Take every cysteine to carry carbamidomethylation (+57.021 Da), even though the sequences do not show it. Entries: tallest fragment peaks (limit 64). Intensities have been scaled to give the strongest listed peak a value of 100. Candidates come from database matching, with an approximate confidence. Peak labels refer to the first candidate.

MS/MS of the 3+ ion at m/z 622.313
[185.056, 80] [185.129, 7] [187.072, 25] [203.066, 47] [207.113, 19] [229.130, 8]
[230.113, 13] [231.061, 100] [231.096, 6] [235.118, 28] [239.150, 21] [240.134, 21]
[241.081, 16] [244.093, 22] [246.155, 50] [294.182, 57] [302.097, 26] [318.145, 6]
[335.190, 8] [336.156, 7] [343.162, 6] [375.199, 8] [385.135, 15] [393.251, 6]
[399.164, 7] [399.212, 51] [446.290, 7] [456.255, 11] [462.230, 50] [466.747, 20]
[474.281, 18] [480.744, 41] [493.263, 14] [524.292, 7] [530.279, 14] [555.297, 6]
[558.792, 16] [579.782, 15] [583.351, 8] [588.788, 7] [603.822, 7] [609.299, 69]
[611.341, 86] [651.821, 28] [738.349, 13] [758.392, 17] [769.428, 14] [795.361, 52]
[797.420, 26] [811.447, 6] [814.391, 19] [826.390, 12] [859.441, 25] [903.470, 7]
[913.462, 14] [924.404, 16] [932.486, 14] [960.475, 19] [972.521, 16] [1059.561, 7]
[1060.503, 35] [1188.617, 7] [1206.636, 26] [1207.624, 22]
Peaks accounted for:
294.182,y2 +FK
393.251,y3 +V
524.292,y4 +M
758.392,y6 +SF
859.441,y7 +T
972.521,y8 +L
555.297,y9(2+) +H
1206.636,y10 +P
603.822,y10(2+)
231.061,b2 +DD
302.097,b3 +A
1188.617,y10-H2O
385.135,b4-H2O
738.349,b7-H2O
588.788,b11-H2O(2+)
203.066,a2
318.145,int(TSF-H2O)
336.156,int(TSF)
Assignment: DDATQKPHLTSFMVFK
Match probability: 0.99
Modified residues: none | Formula: C84H129N21O25S | Calculated mass: 1863.9189 Da | Share of listed intensity explained: 27% | Cleavages seen: 10 of 15 | Observed mass: 1863.917 Da | Residues the ladder does not order: T4-K6, S11-F12, F15-K16

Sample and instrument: Sample organism: Leishmania mexicana MHOM/GT/2001/U1103. The sample: strain: MHOM/GT/2001/U1103 Cas9 T7; material: flagellar skeletons (axonemes) of promastigotes; genotype: parental (Cas9 T7); extract: detergent- and salt-insoluble flagellar skeleton fraction. Digestion of the proteins employed trypsin. Which instrument and fragmentation? Q Exactive and HCD.